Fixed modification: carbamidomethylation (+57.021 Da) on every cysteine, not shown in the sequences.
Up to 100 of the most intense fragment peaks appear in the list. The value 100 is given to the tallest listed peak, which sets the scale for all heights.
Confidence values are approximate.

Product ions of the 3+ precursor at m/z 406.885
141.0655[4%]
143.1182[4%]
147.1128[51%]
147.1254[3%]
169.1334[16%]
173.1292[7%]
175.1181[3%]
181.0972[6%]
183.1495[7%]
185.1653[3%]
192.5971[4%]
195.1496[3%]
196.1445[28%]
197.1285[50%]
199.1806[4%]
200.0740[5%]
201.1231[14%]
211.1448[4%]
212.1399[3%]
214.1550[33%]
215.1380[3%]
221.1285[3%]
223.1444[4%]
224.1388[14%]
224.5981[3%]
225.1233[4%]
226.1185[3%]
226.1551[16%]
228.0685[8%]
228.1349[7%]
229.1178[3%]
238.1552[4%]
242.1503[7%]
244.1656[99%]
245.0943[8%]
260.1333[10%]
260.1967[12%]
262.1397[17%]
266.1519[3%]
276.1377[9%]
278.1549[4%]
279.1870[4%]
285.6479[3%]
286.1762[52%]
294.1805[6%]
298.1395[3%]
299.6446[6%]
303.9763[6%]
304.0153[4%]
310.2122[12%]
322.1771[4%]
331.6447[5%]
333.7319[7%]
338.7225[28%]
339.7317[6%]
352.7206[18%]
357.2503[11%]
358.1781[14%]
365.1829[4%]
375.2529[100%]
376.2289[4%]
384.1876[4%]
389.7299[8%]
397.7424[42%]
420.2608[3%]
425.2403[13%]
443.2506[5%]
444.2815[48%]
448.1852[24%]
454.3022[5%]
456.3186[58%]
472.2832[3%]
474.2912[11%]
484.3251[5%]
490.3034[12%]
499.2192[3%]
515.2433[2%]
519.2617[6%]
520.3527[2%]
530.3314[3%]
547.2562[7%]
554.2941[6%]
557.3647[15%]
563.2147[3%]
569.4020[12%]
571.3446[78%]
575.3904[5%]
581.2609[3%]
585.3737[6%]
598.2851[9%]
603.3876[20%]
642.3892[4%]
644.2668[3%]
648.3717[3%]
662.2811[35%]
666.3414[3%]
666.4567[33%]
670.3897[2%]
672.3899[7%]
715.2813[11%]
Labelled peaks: 147.1128 (y1 +K) | 244.1656 (y2 +P) | 357.2503 (y3 +L) | 444.2815 (y4 +S) | 557.3647 (y5 +I) | 279.1870 (y5²⁺) | 672.3899 (y6 +D) | 276.1377 (b2 +M(ox)K) | 448.1852 (b4 +GD) | 224.5981 (b4²⁺) | 547.2562 (b5 +V) | 662.2811 (b6 +D) | 331.6447 (b6²⁺) | 226.1551 (y2-H2O) | 212.1399 (b2-CH4SO) | 384.1876 (b4-CH4SO) | 598.2851 (b6-CH4SO) | 644.2668 (b6-H2O) | 519.2617 (a5)
Hits:
1. M(ox)KGDVDISLPK, near certain, 99%
Modifications: oxidation on M1; Calculated mass: 1217.6326 Da; Cleavages seen: 8 of 10; Protein: AHNAK nucleoprotein (AHNAK, A0A3Q1NE82); Position in protein: 4141-4151; Taxon: Bos taurus; Precursor neutral mass: 1217.633 Da
Probably co-isolated: M(ox)PIPVIK (2+, m/z 407.25): 245.0943 (b2) | 260.1967 (y2) | 358.1781 (b3) | 456.3186 (y4) | 569.4020 (y5) | 666.4567 (y6)

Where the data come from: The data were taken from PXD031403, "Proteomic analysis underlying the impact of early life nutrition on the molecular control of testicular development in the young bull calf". Sample from Bos taurus. Sample conditions: material: testes parenchyma. Cleavage enzyme: trypsin. Fragmentation: HCD; instrument: Q Exactive.